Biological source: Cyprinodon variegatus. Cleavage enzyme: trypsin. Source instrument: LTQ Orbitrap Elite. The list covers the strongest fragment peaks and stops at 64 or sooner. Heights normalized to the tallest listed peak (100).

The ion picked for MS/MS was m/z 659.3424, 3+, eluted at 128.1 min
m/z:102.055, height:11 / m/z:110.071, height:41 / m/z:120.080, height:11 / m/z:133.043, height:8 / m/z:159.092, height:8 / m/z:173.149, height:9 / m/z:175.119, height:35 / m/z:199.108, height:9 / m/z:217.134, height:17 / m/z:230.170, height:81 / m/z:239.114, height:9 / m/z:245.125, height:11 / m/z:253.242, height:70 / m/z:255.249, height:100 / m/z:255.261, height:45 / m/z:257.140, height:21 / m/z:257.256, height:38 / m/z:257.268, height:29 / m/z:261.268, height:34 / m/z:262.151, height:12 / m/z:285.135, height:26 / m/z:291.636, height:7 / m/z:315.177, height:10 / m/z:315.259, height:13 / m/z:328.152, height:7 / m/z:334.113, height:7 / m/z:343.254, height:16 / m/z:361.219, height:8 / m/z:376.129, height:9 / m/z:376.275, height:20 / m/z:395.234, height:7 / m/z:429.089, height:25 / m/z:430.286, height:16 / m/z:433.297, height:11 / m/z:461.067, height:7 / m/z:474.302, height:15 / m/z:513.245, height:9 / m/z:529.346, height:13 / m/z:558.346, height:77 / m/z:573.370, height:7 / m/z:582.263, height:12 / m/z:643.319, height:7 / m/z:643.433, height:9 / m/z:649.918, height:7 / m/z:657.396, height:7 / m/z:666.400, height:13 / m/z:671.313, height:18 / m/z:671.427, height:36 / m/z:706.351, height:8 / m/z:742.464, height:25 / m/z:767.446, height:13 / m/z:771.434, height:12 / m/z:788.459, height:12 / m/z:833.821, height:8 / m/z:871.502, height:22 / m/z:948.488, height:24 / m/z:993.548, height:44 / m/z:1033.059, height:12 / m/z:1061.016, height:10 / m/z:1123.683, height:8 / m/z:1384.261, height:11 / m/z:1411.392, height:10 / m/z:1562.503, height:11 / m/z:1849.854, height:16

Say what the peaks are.
175.12 (y1+ +R), 262.15 (y2+ +S), 361.22 (y3+ +V), 474.30 (y4+ +L), 573.37 (y5+ +V), 788.46 (y7+ +QS), 948.49 (y8+ +C(cam)), 285.14 (b2+ +HF), 513.25 (b4+ +EV), 671.31 (b6+ +SA), 245.13 (y2-NH3+), 771.43 (y7-NH3+), 582.26 (b5-H2O+), 291.64 (b5-H2O++), 257.14 (a2+), 643.32 (a6+), 376.13 (internal C(cam)QS), 102.06 (Imm-E), 110.07 (Imm-H), 120.08 (Imm-F), 133.04 (Imm-C(cam))

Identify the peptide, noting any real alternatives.
HFEVSAPFIC(cam)QSVLVSR
Reliability: 0.99

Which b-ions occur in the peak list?
b2, b4 and b6.

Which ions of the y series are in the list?
y1, y2, y3, y4, y5, y7 and y8.

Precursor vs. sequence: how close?
The expected m/z is 659.3401, making the error +3.4 ppm.

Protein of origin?
Chromosome 11 open reading frame 54 (A0A3Q2CDL4), residues 289 to 305.